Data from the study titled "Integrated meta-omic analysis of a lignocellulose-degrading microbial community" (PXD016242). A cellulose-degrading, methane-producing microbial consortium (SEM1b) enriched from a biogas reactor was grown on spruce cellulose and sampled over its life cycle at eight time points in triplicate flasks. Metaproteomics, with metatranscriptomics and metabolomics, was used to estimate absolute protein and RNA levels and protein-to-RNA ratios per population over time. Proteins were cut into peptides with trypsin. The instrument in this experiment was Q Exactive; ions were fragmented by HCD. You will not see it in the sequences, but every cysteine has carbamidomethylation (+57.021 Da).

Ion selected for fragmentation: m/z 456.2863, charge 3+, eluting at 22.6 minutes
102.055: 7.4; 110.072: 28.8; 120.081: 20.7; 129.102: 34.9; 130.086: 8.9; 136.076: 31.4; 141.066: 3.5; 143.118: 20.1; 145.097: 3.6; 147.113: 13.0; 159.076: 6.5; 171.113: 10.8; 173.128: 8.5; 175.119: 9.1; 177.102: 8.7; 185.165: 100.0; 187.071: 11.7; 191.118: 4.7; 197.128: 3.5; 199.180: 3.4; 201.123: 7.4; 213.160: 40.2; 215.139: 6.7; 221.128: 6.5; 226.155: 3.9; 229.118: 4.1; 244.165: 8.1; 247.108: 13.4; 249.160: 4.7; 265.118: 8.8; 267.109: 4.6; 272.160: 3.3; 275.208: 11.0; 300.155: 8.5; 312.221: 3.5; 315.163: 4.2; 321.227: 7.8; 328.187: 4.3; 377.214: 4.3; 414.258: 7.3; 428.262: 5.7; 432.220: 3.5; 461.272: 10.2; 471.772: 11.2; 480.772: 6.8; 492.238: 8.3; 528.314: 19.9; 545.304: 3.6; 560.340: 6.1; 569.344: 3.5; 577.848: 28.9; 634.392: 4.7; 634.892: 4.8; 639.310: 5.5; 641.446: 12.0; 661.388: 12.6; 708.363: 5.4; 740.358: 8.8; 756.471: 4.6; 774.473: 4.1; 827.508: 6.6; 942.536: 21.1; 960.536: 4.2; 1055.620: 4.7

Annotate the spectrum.
147.113 -> y1; 244.165 -> y2; 641.446 -> y5; 321.227 -> y5^2; 756.471 -> y6; 827.508 -> y7; 414.258 -> y7^2; 942.536 -> y8; 471.772 -> y8^2; 1055.620 -> y9; 528.314 -> y9^2; 577.848 -> y10^2; 634.392 -> y11^2; 213.160 -> b2; 129.102 -> y1-H2O; 130.086 -> y1-NH3; 226.155 -> y2-H2O; 185.165 -> a2; 159.076 -> internal DA-CO; 187.071 -> internal DA; 201.123 -> internal ID-CO; 229.118 -> internal ID; 300.155 -> internal IDA; 328.187 -> internal VID; 634.892 -> y11^2 isotope

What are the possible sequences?
VLVIDADLRKPK, 99%

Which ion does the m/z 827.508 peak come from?
The peak at m/z 827.508 is the ion y7, which here means the last 7 residues (ADLRKPK), charge 1+.

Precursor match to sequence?
The m/z should be 456.2854 in theory, so the error is +2.0 ppm.

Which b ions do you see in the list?
b2.

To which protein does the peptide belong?
non-specific protein-tyrosine kinase (Cthe_1363, A3DF66, Acetivibrio thermocellus), residues 308 to 319.